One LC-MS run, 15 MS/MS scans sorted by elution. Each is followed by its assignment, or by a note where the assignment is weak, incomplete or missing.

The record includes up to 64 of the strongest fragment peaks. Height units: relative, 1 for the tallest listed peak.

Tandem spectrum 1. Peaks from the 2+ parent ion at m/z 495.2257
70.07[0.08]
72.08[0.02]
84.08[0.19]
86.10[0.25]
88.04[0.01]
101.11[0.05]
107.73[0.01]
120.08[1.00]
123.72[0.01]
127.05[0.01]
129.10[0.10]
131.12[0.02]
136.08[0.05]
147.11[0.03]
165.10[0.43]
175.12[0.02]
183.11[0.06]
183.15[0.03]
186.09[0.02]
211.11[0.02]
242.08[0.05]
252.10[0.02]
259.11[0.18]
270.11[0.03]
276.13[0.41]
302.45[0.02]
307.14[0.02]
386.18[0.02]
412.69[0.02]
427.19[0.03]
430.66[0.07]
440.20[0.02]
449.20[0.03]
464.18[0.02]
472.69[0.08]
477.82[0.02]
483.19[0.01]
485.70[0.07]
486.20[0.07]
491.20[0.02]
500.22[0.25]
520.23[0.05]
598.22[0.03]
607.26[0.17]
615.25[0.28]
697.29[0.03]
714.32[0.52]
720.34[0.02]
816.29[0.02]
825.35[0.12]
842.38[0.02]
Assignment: FQVDNN(-nh3)NR
Conf.: very low
Competing matches: FQVDNNN(-nh3)R, very low; FQVDN(-nh3)NNR, very low
Localization is not certain.
Peak assignments (top candidate):
120.08: imm(F)
714.32: y6
276.13: b2
615.25: y5
500.22: y4
259.11: b2-NH3
825.35: y7-NH3
598.22: y5-NH3
697.29: y6-NH3
412.69: y7-H2O++
175.12: y1
72.08: imm(V)
842.38: y7
88.04: imm(D)
483.19: y4-NH3

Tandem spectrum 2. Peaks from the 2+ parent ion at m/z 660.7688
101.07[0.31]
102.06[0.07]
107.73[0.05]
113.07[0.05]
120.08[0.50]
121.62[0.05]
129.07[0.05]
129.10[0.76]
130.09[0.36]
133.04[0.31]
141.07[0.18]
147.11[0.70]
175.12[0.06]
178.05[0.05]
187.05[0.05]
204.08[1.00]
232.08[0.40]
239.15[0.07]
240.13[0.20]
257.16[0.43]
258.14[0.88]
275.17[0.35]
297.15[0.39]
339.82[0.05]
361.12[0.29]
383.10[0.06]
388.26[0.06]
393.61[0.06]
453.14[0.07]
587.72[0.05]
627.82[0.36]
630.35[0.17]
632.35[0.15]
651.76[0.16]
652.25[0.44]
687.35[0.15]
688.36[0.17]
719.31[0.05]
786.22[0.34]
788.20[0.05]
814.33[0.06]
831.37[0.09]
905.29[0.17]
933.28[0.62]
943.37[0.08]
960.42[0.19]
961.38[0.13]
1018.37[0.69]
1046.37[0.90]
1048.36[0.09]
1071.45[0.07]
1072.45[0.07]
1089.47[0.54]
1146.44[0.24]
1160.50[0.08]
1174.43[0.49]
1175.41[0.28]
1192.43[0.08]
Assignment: C(cam)AEENC(cam)FIQK with a sodium ion in place of a proton (+21.982 Da) (unlocalised)
Conf.: fairly high
Competing matches: none found
Peak assignments:
204.08: a2
1046.37: b8
258.14: y2-NH3
129.10: y1-H2O
147.11: y1
1018.37: a8
933.28: b7
1089.47: y8
120.08: imm(F)
1174.43: b9
652.25: prec-NH3++
257.16: y2-H2O
232.08: b2
130.09: y1-NH3
275.17: y2
786.22: b6
101.07: imm(Q)
133.04: a1
361.12: b3
1146.44: a9
960.42: y7
905.29: a7
651.76: prec-H2O++
1160.50: y9
1072.45: y8-NH3
1071.45: y8-H2O
102.06: imm(E)
388.26: y3

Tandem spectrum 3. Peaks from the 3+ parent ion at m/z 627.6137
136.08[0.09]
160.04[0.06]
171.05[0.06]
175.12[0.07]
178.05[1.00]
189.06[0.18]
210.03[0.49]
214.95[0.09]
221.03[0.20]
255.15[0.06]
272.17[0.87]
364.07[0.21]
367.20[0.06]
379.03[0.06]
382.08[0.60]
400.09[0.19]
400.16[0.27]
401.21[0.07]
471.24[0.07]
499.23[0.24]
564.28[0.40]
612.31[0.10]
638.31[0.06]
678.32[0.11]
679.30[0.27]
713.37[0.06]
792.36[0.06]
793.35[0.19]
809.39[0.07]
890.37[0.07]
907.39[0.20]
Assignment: FDHVITNM(ox)NNN(deam)YEPR
Conf.: fairly high
Competing matches: FDHVITNM(ox)NN(deam)NYEPR, very low
Localization is not certain.
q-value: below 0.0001
Peak assignments (top candidate):
272.17: y2
564.28: y4
400.16: b3
679.30: y5
499.23: b4
907.39: y7
793.35: y6
612.31: b5
136.08: imm(Y)
471.24: a4
175.12: y1
809.39: b7-H2O
401.21: y3
713.37: b6
255.15: y2-NH3

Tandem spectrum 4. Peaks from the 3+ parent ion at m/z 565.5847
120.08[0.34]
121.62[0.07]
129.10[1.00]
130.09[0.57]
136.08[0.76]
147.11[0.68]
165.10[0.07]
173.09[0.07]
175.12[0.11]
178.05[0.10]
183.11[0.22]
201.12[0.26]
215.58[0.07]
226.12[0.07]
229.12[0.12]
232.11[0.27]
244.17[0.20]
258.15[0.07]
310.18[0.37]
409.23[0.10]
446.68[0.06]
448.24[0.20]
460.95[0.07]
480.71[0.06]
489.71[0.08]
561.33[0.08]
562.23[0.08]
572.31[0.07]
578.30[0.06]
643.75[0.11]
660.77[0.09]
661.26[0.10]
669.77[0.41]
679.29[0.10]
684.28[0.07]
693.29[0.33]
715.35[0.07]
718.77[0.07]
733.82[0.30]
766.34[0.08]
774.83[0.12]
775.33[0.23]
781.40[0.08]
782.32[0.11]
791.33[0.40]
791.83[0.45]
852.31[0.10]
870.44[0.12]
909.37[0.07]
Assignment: LDKAC(cam)EPGVDYVYK, carrying a calcium ion in place of two protons (+37.947 Da) at an undetermined site
Conf.: fairly high
Competing matches: none found
Peak assignments:
129.10: y1-H2O
136.08: imm(Y)
147.11: y1
130.09: y1-NH3
791.83: y13++ isotope
669.77: y11++
791.33: y13++
310.18: y2
693.29: b12++
733.82: y12++
201.12: a2
775.33: b13++ isotope
774.83: b13++
229.12: b2
643.75: b11++
782.32: y13-H2O++
661.26: y11-NH3++
660.77: y11-H2O++
489.71: y8++
562.23: b10++
572.31: y4
684.28: b12-H2O++
480.71: y8-H2O++

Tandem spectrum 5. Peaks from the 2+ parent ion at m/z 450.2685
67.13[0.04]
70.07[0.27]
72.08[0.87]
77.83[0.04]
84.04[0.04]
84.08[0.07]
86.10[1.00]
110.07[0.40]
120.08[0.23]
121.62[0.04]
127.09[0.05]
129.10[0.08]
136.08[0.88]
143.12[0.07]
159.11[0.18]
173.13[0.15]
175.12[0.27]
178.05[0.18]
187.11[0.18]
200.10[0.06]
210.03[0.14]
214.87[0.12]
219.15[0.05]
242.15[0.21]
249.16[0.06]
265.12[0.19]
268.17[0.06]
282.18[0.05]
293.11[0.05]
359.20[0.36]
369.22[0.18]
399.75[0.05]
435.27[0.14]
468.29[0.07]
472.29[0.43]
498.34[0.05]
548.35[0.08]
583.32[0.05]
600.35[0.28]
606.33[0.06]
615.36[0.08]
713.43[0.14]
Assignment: VSLQLPSR
Conf.: low
Competing matches: VSIQLPSR, low
The I/L forms fit the peaks equally well.
Peak assignments (top candidate):
86.10: imm(L/I)
72.08: imm(V)
472.29: y4
359.20: y3
600.35: y5
70.07: imm(P)
175.12: y1
242.15: internal LQ
187.11: b2
159.11: a2
713.43: y6
282.18: b3-H2O
583.32: y5-NH3
84.04: imm(Q-NH3)

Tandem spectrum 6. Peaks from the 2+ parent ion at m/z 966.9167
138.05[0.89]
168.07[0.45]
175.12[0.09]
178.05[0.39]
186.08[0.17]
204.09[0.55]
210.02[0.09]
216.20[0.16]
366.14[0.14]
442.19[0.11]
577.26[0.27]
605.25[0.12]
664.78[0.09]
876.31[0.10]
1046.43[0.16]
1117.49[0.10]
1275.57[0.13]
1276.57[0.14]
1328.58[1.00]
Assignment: TPENYPNAGLTM(diox)NYC(cam)R
Conf.: very low
Competing matches: none found
Peak assignments:
1328.58: y11
577.26: a5
1046.43: y8
605.25: b5
442.19: b4
1117.49: y9
664.78: y11++
175.12: y1

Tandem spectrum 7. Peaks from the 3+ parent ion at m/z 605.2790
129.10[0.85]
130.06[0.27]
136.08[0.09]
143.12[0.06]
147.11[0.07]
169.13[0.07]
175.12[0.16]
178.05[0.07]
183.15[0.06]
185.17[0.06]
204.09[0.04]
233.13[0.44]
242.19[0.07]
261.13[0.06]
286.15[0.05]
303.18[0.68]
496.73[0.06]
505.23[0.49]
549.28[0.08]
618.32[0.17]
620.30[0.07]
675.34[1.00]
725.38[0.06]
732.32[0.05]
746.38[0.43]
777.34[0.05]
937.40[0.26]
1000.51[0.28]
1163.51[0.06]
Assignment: M(ox)LFDKN(deam)GNMAGISDQR
Conf.: medium
Competing matches: M(ox)LFDKNGN(deam)MAGISDQR, very low
Localization is not certain.
Peak assignments (top candidate):
675.34: y6
303.18: y2
505.23: y4
233.13: a2
746.38: y7
937.40: b8
618.32: y5
175.12: y1
261.13: b2
1163.51: y11
286.15: y2-NH3

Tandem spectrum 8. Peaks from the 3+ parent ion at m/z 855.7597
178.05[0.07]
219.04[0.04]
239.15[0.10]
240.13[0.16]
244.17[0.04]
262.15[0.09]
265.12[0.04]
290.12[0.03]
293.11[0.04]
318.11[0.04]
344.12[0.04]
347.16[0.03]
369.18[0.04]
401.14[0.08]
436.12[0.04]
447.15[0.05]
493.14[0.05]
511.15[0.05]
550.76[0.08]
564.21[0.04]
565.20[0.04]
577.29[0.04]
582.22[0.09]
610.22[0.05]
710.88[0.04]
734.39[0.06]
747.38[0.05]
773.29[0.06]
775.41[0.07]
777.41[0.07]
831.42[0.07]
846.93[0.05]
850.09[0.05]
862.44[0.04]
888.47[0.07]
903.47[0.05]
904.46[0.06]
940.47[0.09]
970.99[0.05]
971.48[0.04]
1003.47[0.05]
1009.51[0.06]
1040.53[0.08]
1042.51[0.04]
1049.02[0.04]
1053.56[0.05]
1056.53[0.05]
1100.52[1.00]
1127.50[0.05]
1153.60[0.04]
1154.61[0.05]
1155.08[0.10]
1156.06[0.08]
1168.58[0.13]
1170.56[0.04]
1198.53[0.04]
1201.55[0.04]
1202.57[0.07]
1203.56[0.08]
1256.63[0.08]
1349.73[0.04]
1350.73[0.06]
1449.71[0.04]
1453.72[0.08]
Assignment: QKPDGVFQEDAPVIHQ(deam)EMIGGLR
Conf.: medium
Competing matches: QKPDGVFQ(deam)EDAPVIHQEMIGGLR, very low
Localization is not certain.
Peak assignments (top candidate):
240.13: b2-NH3
239.15: b2-H2O
1155.08: y21++
1040.53: y19-NH3++
831.42: b15++
775.41: y7
904.46: y8
1350.73: y12
850.09: prec-NH3+++
1127.50: b10-NH3
1154.61: y10
970.99: y17++
1198.53: b11-NH3
1049.02: y19++

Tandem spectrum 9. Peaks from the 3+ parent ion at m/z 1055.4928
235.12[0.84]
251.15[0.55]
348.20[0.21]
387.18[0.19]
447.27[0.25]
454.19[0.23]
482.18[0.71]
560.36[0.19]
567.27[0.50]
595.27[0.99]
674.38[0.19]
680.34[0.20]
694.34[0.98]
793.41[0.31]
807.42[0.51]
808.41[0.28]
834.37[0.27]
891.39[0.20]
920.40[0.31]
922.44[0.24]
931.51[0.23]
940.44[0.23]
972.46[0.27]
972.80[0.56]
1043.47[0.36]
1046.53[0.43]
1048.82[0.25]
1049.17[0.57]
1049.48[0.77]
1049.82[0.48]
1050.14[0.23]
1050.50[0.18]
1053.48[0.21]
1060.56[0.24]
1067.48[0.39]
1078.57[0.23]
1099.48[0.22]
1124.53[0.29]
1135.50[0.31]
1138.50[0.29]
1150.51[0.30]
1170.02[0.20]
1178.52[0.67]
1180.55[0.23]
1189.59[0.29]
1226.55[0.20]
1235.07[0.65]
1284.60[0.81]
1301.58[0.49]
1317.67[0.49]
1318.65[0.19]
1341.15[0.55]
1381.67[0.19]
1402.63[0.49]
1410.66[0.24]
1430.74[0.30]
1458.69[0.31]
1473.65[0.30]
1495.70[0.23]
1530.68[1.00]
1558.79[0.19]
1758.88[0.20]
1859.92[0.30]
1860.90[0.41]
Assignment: no confident match

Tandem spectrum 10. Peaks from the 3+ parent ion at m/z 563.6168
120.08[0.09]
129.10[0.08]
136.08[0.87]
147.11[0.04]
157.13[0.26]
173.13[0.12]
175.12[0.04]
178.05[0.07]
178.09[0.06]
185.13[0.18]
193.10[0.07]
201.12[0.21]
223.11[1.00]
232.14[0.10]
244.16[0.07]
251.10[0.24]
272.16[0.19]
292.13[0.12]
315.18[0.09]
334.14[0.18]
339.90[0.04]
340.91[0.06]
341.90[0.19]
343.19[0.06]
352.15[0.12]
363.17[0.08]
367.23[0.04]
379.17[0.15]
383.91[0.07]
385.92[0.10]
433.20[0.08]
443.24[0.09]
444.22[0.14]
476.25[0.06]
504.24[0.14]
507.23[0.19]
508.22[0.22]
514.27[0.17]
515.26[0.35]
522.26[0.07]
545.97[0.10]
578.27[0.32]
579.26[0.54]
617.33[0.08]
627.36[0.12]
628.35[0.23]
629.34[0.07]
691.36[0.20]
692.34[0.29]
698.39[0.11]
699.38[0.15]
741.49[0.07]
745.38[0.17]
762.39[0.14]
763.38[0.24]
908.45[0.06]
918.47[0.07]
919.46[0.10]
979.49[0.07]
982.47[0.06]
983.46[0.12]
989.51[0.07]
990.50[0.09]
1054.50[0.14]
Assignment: SYTVAIAGYALAQ(deam)M(ox)GR
Conf.: fairly high
Competing matches: none found
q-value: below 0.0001
Peak assignments:
223.11: a2
136.08: imm(Y)
579.26: y5
515.26: y5-CH4SO
692.34: y6
157.13: internal AI-CO
251.10: b2
508.22: y4
201.12: internal TV
272.16: internal TVA
334.14: b3-H2O
185.13: internal AI
745.38: b8-H2O
379.17: y3
444.22: y4-CH4SO
1054.50: y10
504.24: b5-H2O
352.15: b3
983.46: y9
292.13: internal AGY
173.13: internal TV-CO
919.46: y9-CH4SO
232.14: y2
990.50: y10-CH4SO
315.18: y3-CH4SO
433.20: b4-H2O
617.33: b6-H2O
363.17: internal AGYA
522.26: b5
979.49: b10-H2O
908.45: b9-H2O
175.12: y1

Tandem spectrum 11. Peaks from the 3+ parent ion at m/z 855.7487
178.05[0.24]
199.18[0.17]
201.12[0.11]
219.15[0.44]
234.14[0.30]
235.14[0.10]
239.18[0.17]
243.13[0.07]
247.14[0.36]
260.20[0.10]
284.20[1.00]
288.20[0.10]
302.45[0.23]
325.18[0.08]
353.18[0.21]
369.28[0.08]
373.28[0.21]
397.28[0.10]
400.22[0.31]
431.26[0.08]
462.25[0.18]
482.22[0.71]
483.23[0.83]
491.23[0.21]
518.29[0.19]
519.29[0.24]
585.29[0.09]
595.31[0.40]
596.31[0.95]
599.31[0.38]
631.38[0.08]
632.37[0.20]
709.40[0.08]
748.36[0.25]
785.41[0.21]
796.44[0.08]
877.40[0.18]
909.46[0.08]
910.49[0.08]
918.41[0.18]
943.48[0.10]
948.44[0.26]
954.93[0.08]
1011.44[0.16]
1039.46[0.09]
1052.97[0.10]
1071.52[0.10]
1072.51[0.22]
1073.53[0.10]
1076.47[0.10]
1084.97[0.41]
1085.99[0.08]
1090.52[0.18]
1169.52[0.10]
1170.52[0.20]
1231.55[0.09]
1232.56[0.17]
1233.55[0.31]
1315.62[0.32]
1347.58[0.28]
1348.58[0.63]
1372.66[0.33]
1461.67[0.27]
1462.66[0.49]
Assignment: GLLIFDASSSW(ox)GPQM(ox)SASVHLDSK
Conf.: medium
Competing matches: none found
Peak assignments:
284.20: b3
1084.97: y20++
599.31: y5
1372.66: y13
1315.62: y12
234.14: y2
1072.51: y10-H2O
785.41: y7
918.41: y17++
462.25: y4
1090.52: y10
1011.44: y19++
397.28: b4
943.48: y9
1052.97: y20-CH4SO++
1076.47: y20-NH3++
369.28: a4

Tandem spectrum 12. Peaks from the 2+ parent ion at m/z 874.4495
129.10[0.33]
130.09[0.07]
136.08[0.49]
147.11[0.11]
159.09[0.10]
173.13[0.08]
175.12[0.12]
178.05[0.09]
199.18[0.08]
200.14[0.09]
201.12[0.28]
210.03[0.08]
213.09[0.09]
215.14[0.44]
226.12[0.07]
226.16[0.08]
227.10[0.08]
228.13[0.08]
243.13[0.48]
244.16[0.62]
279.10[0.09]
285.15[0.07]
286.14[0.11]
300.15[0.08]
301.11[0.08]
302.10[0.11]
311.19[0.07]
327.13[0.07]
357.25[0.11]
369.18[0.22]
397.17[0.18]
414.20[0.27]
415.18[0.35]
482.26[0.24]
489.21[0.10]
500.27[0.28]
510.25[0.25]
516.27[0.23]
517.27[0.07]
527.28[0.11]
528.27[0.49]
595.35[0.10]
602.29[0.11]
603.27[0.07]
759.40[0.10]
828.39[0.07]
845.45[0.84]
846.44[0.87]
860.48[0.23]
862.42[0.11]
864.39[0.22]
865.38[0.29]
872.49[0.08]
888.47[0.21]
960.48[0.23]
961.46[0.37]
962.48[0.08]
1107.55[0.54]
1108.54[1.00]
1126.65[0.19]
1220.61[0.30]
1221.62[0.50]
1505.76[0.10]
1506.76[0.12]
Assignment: IEGN(deam)LIFDPNNYLPK
Conf.: low
Competing matches: IEGNLIFDPN(deam)NYLPK, very low; IEGNLIFDPNN(deam)YLPK, very low
Localization is not certain.
Peak assignments (top candidate):
845.45: y7
244.16: y2
1107.55: y9
136.08: imm(Y)
528.27: b5
243.13: b2
215.14: a2
415.18: b4
129.10: y1-H2O
500.27: a5
510.25: b5-H2O
960.48: y8
397.17: b4-H2O
1506.76: y13 isotope
357.25: y3
602.29: internal PNNYL
302.10: internal EGN(deam)
147.11: y1
286.14: internal GN(deam)L
1505.76: y13
489.21: internal PNNY
213.09: internal DP
300.15: b3
226.16: y2-H2O
130.09: y1-NH3
327.13: internal DPN

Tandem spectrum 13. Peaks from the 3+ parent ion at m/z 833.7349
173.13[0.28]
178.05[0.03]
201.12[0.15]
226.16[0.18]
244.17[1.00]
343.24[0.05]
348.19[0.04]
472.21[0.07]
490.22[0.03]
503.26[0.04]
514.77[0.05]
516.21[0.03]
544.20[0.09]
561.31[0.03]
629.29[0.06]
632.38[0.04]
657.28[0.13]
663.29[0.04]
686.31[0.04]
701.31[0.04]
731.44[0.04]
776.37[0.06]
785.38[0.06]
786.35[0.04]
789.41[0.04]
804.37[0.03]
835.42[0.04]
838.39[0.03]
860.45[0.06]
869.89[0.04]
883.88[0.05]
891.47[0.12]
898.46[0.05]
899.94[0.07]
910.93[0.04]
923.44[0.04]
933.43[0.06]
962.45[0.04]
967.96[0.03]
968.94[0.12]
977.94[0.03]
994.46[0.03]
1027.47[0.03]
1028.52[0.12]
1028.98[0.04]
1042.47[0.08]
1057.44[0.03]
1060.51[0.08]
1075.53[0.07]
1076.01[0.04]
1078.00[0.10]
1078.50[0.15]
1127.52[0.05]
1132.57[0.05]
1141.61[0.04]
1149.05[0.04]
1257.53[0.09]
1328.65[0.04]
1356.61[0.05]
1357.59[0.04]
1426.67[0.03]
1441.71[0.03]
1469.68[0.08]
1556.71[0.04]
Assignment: SLFTDLEAENDVLHC(cam)VAFAVPK, carrying an aluminium ion in place of three protons (+23.958 Da) at an undetermined site
Conf.: fairly high
Competing matches: none found
Peak assignments:
244.17: y2
173.13: a2
226.16: y2-H2O
201.12: b2
891.47: y8
1028.52: y9
899.94: y16++
514.77: y9++
343.24: y3
348.19: b3
835.42: y15++
701.31: b6
1141.61: y10
632.38: y6
731.44: y7

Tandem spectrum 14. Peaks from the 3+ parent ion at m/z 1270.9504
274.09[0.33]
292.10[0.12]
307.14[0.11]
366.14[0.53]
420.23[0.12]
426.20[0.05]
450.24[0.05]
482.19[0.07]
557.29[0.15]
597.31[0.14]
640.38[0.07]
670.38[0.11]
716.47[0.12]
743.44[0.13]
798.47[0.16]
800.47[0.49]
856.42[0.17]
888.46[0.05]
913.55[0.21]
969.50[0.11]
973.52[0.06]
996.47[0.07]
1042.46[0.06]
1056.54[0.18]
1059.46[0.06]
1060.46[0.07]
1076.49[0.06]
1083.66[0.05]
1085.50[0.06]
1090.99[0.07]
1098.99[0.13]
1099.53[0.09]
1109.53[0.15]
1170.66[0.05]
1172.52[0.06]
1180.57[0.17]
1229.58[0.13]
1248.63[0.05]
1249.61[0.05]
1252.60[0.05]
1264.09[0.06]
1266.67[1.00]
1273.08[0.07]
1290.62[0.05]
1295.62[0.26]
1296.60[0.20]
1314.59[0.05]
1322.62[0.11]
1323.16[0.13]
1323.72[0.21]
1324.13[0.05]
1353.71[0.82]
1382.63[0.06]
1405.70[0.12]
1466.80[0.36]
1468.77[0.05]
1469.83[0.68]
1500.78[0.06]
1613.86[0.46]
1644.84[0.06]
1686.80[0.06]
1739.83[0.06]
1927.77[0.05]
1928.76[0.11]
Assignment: FATTFYQHLADSKNDN(deam)DNIFLSPLSISTAFAMTK as its M+1 isotope
Conf.: medium
Competing matches: FATTFYQHLADSKNDNDN(deam)IFLSPLSISTAFAMTK as its M+1 isotope, very low
Peak assignments (top candidate):
1266.67: y12
1353.71: y13
1613.86: y15
1466.80: y14
1295.62: b11
1056.54: y10
856.42: y8
1180.57: b10
1109.53: b9
597.31: y5
1098.99: b19++
969.50: y9
996.47: b8
1739.83: b15
1042.46: b18++
1382.63: b12
1172.52: b20++
1264.09: b22-NH3++
1686.80: y30-NH3++
450.24: y4
1249.61: y23-NH3++

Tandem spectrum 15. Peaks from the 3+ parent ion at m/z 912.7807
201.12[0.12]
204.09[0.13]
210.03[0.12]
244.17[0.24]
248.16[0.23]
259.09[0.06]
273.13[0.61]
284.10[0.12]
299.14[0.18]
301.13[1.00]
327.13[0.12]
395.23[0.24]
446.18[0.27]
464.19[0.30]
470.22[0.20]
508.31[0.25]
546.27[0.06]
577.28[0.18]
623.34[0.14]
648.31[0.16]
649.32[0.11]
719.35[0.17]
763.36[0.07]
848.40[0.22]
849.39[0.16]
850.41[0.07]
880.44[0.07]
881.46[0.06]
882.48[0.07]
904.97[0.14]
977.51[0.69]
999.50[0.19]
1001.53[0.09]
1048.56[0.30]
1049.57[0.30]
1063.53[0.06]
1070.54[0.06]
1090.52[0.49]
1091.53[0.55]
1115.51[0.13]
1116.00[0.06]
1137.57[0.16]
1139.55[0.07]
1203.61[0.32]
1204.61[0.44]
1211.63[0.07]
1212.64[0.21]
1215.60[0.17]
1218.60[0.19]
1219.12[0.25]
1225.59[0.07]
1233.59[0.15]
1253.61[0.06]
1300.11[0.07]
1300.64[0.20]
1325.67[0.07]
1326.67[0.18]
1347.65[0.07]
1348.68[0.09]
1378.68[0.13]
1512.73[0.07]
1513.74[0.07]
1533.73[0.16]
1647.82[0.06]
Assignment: HYYIAAEEIIWNYAPSGIDIFTK, carrying a sodium ion in place of a proton (+21.982 Da) at an undetermined site
Conf.: fairly high
Competing matches: none found
Peak assignments:
301.13: b2
273.13: a2
1091.53: b9 isotope
1090.52: b9
1204.61: b10 isotope
1203.61: b10
464.19: b3
446.18: b3-H2O
508.31: y4
395.23: y3
248.16: y2
848.40: b7
1218.60: y21++
999.50: y9
577.28: b4
299.14: internal YY-CO
719.35: b6
1215.60: y11-H2O
1533.73: y13
648.31: b5
1233.59: y11
327.13: internal YY
1347.65: y12
880.44: y15++
1300.11: y22++
259.09: internal EE
1070.54: y10

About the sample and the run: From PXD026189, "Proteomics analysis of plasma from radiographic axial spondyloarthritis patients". Biological source: Homo sapiens. Recorded for this sample: material: depleted plasma; treatment: adalimumab; clinical group: axial spondyloarthritis, responder. Digest: trypsin. MS/MS acquired on Q Exactive HF.